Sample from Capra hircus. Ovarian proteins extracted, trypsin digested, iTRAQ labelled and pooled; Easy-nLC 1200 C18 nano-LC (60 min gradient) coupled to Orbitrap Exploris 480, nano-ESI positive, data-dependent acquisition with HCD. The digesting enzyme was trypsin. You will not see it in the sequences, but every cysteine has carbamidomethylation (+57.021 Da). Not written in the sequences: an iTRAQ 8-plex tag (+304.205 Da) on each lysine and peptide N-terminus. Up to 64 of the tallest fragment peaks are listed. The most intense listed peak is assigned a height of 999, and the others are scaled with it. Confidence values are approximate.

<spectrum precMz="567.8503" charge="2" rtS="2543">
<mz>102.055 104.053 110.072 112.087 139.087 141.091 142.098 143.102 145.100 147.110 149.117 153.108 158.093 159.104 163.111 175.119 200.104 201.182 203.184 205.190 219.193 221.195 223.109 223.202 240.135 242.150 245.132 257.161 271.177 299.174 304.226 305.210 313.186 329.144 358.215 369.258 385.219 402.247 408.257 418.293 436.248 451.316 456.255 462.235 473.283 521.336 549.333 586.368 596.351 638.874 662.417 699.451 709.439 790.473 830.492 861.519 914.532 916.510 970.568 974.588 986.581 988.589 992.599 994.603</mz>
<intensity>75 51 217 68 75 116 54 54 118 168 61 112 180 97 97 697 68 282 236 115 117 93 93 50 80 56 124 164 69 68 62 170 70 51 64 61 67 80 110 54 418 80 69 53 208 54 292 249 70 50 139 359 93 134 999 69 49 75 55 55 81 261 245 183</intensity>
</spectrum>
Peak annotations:
175.119 y1
402.247 y4
473.283 y5
586.368 y6
699.451 y7
436.248 b1
549.333 b2
662.417 b3
790.473 b5
861.519 b6
158.093 y1-NH3
257.161 y2-NH3
385.219 y4-NH3
456.255 y5-NH3
408.257 a1
200.104 int AGA
242.150 int LAG
299.174 int AGAV
313.186 int LAGA
104.053 imm. M
112.087 imm. R-NH3
305.210 whole tag
Candidates, best first: {"MLLAGAVR": "99%"}
Molecular formula: C43[13C]7H91N14[15N]O12S
Mass error: -3.3 ppm
Intensity explained: 42%
Bonds covered: 7 of 7
Protein's organism: Capra hircus
Observed mass: 1133.686 Da